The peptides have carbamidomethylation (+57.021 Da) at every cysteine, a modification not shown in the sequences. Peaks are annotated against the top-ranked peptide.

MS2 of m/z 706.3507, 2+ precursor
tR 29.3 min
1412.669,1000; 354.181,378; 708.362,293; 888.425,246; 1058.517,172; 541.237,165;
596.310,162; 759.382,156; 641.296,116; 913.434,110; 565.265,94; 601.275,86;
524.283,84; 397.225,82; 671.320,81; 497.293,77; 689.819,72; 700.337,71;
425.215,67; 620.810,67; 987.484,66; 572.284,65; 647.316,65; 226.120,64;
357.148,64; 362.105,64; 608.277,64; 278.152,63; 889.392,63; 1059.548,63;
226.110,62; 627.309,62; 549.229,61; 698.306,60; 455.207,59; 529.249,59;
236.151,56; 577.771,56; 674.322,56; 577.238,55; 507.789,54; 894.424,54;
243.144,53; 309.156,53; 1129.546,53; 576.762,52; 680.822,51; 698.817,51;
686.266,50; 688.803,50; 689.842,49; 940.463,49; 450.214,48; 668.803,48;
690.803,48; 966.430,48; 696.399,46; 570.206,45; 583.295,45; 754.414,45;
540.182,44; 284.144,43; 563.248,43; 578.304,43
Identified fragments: 397.225 = y4, 596.310 = y7 +GAA, 759.382 = y8 +Y, 888.425 = y9 +E, 987.484 = y10 +V, 1058.517 = y11 +A, 1129.546 = y12 +A, 354.181 = b4, 425.215 = b5 +A, 524.283 = b6 +V, 620.810 = y13-NH3²⁺
Call: GPQAAVEYGAAHGAL
Estimated confidence: near certain
Mods: none; Chemical formula: C62H94N18O20; Explained intensity: 26%; Backbone bonds with an ion: 7 of 14; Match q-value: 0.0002; Protein: 2-dehydro-3-deoxygluconokinase (CCNA_01563, A0A0H3C7R2); Protein positions: 325-339; Species: Caulobacter vibrioides; Peptide ends: one end was not made by the enzyme; Order not shown by the fragments: G1-Q3, G9-A11, H12-L15

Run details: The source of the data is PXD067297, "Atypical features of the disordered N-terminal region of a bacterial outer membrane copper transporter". Sample species: Caulobacter vibrioides NA1000. Sample conditions: strain: NA1000; medium: PYE. Protein digestion was performed with trypsin. Spectra were acquired on timsTOF Pro.